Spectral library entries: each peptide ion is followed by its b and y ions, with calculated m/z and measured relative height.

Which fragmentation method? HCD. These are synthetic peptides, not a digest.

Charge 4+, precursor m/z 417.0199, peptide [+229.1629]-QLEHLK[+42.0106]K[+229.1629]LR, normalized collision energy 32
175.119 0.140 [y1]
288.203 0.020 [y2]
310.222 0.020 [y5^3+]
323.234 0.060 [y3^2+]
355.908 0.340 [y6^3+]
358.229 0.410 [b1]
369.211 0.270 [b4^2+]
408.287 0.520 [y4^2+]
425.753 0.030 [b5^2+]
436.617 0.020 [y8^3+]
459.959 0.130 [b7^3+]
464.829 1.000 [y5^2+]
471.313 0.350 [b2]
497.653 0.070 [b8^3+]
510.806 0.040 [b6^2+]
533.358 0.550 [y6^2+]
597.880 0.110 [y7^2+]
600.355 0.510 [b3]
654.422 0.090 [y8^2+]
737.414 0.050 [b4]
815.566 0.010 [y4]

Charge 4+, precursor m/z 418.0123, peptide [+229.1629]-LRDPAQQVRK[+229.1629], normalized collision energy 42
250.181 0.280 [b2^2+]
307.695 1.000 [b3^2+]
343.254 0.160 [b1]
356.221 0.150 [b4^2+]
376.276 0.400 [y1]
380.256 0.040 [y4^2+]
391.740 0.220 [b5^2+]
444.285 0.160 [y5^2+]
455.769 0.220 [b6^2+]
479.803 0.210 [y6^2+]
519.798 0.120 [b7^2+]
528.330 0.530 [y7^2+]
585.843 0.030 [y8^2+]
782.472 0.030 [b5]

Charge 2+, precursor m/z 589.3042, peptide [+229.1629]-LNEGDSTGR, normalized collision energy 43
175.119 0.340 [y1]
232.140 0.070 [y2]
333.188 0.070 [y3]
343.254 0.180 [b1]
420.220 1.000 [y4]
457.297 0.190 [b2]
586.340 0.110 [b3]
592.269 0.180 [y6]
643.361 0.110 [b4]
758.388 0.450 [b5]
835.354 0.130 [y8]
845.420 0.100 [b6]

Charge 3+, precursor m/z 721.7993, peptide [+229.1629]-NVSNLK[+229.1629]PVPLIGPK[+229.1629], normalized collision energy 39
344.213 0.180 [b1]
376.276 0.170 [y1]
427.289 0.040 [y6^2+]
443.282 0.120 [b2]
473.328 0.440 [y2]
530.350 0.680 [y3]
557.853 1.000 [b6^2+]
606.379 0.140 [b7^2+]
643.434 0.280 [y4]
655.913 0.870 [b8^2+]
703.979 0.070 [y9^2+]
756.518 0.080 [y5]
757.441 0.180 [b5]
760.521 0.040 [y10^2+]
760.982 0.210 [b10^2+]
817.524 0.120 [b11^2+]
846.035 0.030 [b12^2+]
853.571 0.740 [y6]
910.592 0.030 [y13^2+]
952.639 0.040 [y7]
1049.692 0.240 [y8]
1114.698 0.090 [b6]
1310.820 0.050 [b8]

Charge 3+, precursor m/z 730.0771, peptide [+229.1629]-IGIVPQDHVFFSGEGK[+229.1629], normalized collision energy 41
343.254 0.130 [b1]
376.276 0.110 [y1]
400.276 0.210 [b2]
433.297 0.260 [y2]
513.360 0.680 [b3]
545.316 0.230 [b8^2+]
562.340 0.060 [y3]
594.851 0.030 [b9^2+]
612.428 1.000 [b4]
619.361 0.160 [y4]
706.393 0.250 [y5]
837.540 0.100 [b6]
853.462 0.170 [y6]
952.567 0.450 [b7]
1000.530 0.210 [y7]
1099.599 0.050 [y8]

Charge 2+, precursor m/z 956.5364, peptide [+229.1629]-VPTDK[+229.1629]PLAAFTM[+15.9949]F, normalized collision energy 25
313.122 0.100 [y2]
329.239 1.000 [b1]
414.169 0.110 [y3]
527.339 0.010 [b3]
561.238 0.050 [y4]
605.384 0.070 [b7^2+]
632.275 0.040 [y5]
640.903 0.200 [b8^2+]
642.366 0.570 [b4]
676.421 0.250 [b9^2+]
703.312 0.030 [y6]
749.955 0.380 [b10^2+]
792.421 0.250 [y12^2+]
800.479 0.420 [b11^2+]
873.997 0.380 [b12^2+]
913.449 0.090 [y8]
999.624 0.120 [b5]
1209.761 0.040 [b7]
1270.707 0.210 [y9]
1280.798 0.040 [b8]
1498.903 0.040 [b10]
1583.834 0.220 [y12]

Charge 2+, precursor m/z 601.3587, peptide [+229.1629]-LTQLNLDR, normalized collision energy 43
175.119 1.000 [y1]
290.146 0.060 [y2]
343.254 0.280 [b1]
403.230 0.040 [y3]
444.302 0.200 [b2]
517.273 0.040 [y4]
572.361 0.450 [b3]
630.357 0.060 [y5]
685.445 0.160 [b4]
758.416 0.040 [y6]
799.488 0.200 [b5]
859.463 0.130 [y7]
912.572 0.010 [b6]